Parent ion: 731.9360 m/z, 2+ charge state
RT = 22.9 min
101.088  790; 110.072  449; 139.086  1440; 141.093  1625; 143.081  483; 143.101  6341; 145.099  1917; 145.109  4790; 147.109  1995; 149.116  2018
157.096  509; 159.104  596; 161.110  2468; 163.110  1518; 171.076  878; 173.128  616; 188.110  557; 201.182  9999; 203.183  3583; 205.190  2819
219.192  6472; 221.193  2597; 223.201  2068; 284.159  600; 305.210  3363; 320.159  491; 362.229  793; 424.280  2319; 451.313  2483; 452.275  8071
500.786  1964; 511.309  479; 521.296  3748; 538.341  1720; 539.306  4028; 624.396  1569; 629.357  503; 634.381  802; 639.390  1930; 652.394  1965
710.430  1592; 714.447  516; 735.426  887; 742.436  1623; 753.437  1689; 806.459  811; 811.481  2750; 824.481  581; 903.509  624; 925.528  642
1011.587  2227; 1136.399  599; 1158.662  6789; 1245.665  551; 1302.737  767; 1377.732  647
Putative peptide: (+304.21)-FSITATSK(+304.21)
ID confidence: 99%
Formula: C52[13C]14H111N15[15N]2O19
Monoisotopic mass: 1461.8653 Da
Error: -5.3 ppm
Bond coverage: 7 of 7
Measured neutral mass: 1461.857 Da
Residues the ladder does not order: none
Interpreted peaks: 305.210 = intact tag, 424.280 = a1, 451.313 = y1, 452.275 = b1, 511.309 = a2, 521.296 = b2-H2O, 538.341 = y2, 539.306 = b2, 624.396 = a3, 634.381 = b3-H2O, 639.390 = y3, 652.394 = b3, 710.430 = y4, 735.426 = b4-H2O, 753.437 = b4, 806.459 = b5-H2O, 811.481 = y5, 824.481 = b5, 925.528 = b6, 1011.587 = y7

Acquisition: Protease used: trypsin. Acquisition was done on Q Exactive.